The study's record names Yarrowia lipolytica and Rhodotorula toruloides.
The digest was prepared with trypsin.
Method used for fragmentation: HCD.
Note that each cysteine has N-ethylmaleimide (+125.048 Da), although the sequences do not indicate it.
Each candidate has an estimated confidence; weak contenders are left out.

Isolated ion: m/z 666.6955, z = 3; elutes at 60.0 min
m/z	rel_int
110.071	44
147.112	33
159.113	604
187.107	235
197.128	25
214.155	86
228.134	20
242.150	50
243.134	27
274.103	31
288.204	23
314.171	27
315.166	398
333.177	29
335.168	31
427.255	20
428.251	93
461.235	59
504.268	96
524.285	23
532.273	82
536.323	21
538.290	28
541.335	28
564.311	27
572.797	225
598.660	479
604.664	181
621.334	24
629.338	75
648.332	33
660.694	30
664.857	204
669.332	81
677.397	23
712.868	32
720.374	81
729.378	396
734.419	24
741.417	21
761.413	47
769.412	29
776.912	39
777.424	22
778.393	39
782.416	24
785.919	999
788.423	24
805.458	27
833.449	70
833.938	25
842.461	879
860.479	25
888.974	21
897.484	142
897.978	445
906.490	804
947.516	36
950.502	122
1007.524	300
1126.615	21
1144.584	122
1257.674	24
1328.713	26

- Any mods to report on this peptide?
  No, there is none to report.

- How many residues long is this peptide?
  Length: 20 residues.

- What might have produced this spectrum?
  SVQILEALHGPALHAGAGEK
Est. probability: 99%

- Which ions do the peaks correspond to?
  110.071 (H immonium), 147.112 (y1), 159.113 (a2), 187.107 (b2), 214.155 (internal QI-CO), 228.134 (internal VQ), 242.150 (internal QI), 243.134 (internal LE), 314.171 (internal LEA), 315.166 (b3), 333.177 (y3), 335.168 (y7²⁺), 427.255 (internal ILEA), 428.251 (b4), 461.235 (y5), 504.268 (y11²⁺), 532.273 (y6), 541.335 (b5), 564.311 (b11-H2O²⁺), 572.797 (y12²⁺), 604.664 (y18³⁺), 629.338 (y13²⁺), 660.694 (precursor-H2O³⁺), 664.857 (y14²⁺), 669.332 (y7), 720.374 (y15-H2O²⁺), 729.378 (y15²⁺), 741.417 (b7), 776.912 (y16-H2O²⁺), 782.416 (y8), 785.919 (y16²⁺), 842.461 (y17²⁺), 897.484 (y18-H2O²⁺), 897.978 (y18-NH3²⁺), 906.490 (y18²⁺), 947.516 (y19-NH3²⁺), 950.502 (y10), 1007.524 (y11), 1144.584 (y12), 1257.674 (y13), 1328.713 (y14)
Probably co-isolated: TGDLSVLSSADIR/2 at m/z 667.35, with 274.103 (b3), 288.204 (y2), 648.332 (y6), 761.413 (y7), 860.479 (y8)